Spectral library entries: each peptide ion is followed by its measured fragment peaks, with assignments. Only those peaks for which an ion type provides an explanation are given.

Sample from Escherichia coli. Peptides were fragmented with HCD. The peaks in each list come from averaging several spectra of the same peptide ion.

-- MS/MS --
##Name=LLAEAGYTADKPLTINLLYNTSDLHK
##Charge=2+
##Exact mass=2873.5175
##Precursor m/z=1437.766
[1741.952,100] [y_15]
[284.171,38] [y_2]
[977.469,37] [y_8]
[1870.055,32] [y_16]
[397.255,32] [y_3]
[1317.682,32] [y_11]
[814.406,29] [y_7]
[1005.489,25] [b_10]
[1090.553,22] [y_9]
[700.363,19] [y_6]
[718.378,18] [b_7]
[266.161,17] [y_2-H2O]
[1531.815,17] [y_13]
[1133.585,17] [b_11]
[1724.931,16] [y_15-NH3]
[1364.717,15] [b_25++]
[1224.649,14] [y_22++]
[819.423,14] [b_8]
[1985.073,14] [y_17]
[251.150,14] [int. LH]
[599.315,13] [y_5]
[2056.105,13] [y_18]
[2157.158,13] [y_19]
[1723.936,12] [y_15-H2O]
[690.384,12] [a_7]
[1203.638,12] [y_10]
[801.415,11] [b_8-H2O]
[227.175,11] [b_2]
[1324.684,10] [y_24++]
[935.528,10] [y_16++]
[1189.129,10] [y_21++]
[555.314,10] [b_6]
Confidence in the match: 99%

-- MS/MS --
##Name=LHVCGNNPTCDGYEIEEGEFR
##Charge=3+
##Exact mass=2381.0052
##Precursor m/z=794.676
[766.339,100] [y_6]
[879.424,69] [y_7]
[637.296,60] [y_5]
[1008.466,56] [y_8]
[508.253,51] [y_4]
[322.189,39] [y_2]
[175.120,28] [y_1]
[251.151,26] [b_2]
[990.457,14] [y_8-H2O]
[1228.562,13] [y_10]
[748.328,13] [y_6-H2O]
[1344.574,12] [y_11 13C]
[1171.533,12] [y_9]
[1343.581,11] [y_11]
[350.220,10] [b_3]
[305.162,8] [y_2-NH3]
[293.115,7] [int. YE]
[619.287,7] [y_5-H2O]
[459.719,6] [b_9-H2O++]
Confidence in the match: 99%

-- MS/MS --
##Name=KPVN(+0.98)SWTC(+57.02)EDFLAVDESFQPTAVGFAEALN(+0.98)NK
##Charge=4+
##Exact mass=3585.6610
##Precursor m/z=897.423
[964.477,100] [y_9]
[1332.686,94] [y_13]
[1365.579,37] [b_11]
[1063.545,35] [y_10]
[261.156,31] [y_2]
[760.388,30] [y_7]
[1218.510,29] [b_10]
[376.183,26] [y_3]
[1134.584,23] [y_11]
[907.456,22] [y_8]
[1478.665,22] [b_12]
[689.352,21] [y_6]
[560.307,21] [y_5]
[1314.672,21] [y_13-H2O]
[666.847,19] [y_13++]
[609.759,18] [b_10++]
[332.109,17] [int. DES]
[314.098,17] [int. DES-H2O]
[252.134,16] [int. PTA-H2O]
[775.355,16] [b_13++]
[683.291,15] [b_11++]
[363.166,15] [int. SFQ]
[489.268,14] [y_4]
[270.145,14] [int. PTA]
[1648.774,11] [b_14]
[814.410,11] [b_7]
[369.214,11] [int. PTAV]
Confidence in the match: 85%
Other candidates: KPVN(+0.98)SWTC(+57.02)EDFLAVDESFQPTAVGFAEALNN(+0.98)K 10%